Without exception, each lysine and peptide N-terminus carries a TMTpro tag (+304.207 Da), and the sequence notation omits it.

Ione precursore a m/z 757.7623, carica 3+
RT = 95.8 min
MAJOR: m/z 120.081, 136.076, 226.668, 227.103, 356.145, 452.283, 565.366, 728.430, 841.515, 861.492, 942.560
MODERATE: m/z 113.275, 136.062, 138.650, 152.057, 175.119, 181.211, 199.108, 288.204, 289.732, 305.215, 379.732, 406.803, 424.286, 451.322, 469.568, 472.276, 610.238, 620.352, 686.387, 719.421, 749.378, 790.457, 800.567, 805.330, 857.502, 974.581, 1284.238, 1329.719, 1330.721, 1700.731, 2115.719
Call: FIYITPEELAAVANFIR
Certainty: 0.99
Modifications: only the fixed ones | Elemental formula: C102[13C]7H168N22[15N]2O28 | Theoretical neutral mass: 2270.2635 Da | Precursor mass error: +0.7 ppm | Explained intensity: 69% | Backbone bonds with an ion: 12 of 16 | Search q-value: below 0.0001 | Residues the ladder does not order: P6-E8, A13-F15
Annotated peaks: y1 175.119; y2 288.204; y5 620.352; y6 719.421; y7 790.457; y8 861.492; y9 974.581; y12 1329.719; b1 452.283; b2 565.366; b3 728.430; b4 841.515; b5 942.560; a1 424.286; int(TP) 199.108; int(PE) 227.103; int(PEE) 356.145; immonium F 120.081; immonium Y 136.076; tag ion 305.215; y12 isotope 1330.721

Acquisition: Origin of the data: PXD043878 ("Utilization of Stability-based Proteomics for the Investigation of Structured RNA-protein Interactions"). The sample analysed here came from Homo sapiens. Sample details: strain: LNCaP; material: nuclear lysate. Proteins were proteolysed with trypsin. Setup: Orbitrap Exploris 480, HCD.